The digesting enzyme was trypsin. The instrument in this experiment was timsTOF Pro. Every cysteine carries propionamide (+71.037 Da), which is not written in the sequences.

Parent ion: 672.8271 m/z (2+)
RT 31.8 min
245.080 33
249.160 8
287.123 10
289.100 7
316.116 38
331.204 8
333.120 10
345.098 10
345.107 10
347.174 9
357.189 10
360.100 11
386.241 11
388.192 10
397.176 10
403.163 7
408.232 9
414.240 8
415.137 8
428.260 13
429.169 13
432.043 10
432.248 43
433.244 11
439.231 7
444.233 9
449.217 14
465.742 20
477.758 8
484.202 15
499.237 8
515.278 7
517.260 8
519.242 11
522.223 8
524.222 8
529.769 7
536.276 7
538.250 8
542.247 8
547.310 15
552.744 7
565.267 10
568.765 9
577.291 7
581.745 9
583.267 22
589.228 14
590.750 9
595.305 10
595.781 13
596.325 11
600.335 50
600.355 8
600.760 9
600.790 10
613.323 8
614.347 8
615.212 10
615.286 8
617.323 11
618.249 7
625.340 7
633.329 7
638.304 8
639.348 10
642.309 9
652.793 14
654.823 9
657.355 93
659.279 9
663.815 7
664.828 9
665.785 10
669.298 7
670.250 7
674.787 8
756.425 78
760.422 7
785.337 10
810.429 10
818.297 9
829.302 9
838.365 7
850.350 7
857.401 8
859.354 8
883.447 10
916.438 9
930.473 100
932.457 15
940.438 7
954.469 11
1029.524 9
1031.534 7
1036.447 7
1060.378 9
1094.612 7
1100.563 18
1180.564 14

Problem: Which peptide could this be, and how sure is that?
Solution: DEAVCVGPAPTSK [99%]

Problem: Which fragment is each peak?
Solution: 245.080 [b2], 316.116 [b3], 397.176 [b4-H2O], 414.240 [y4-H2O], 432.248 [y4], 465.742 [y9++], 515.278 [y10++], 589.228 [b5], 600.335 [y6], 639.348 [y7-H2O], 657.355 [y7], 663.815 [p-H2O++], 756.425 [y8], 930.473 [y9], 1029.524 [y10], 1100.563 [y11]

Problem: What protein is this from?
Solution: Propionyl-CoA carboxylase alpha chain, mitochondrial (PCCA, P05165), residues 107 to 119.

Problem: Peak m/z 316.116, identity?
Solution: Peak at m/z 316.116, assigned b3: the first 3 residues (DEA), charge 1+.

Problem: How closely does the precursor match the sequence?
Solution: That is an error of +0.4 ppm, since the calculated m/z is 672.8268.

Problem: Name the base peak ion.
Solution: That's y9 at m/z 930.473, in other words the last 9 residues (CVGPAPTSK), charge 1+.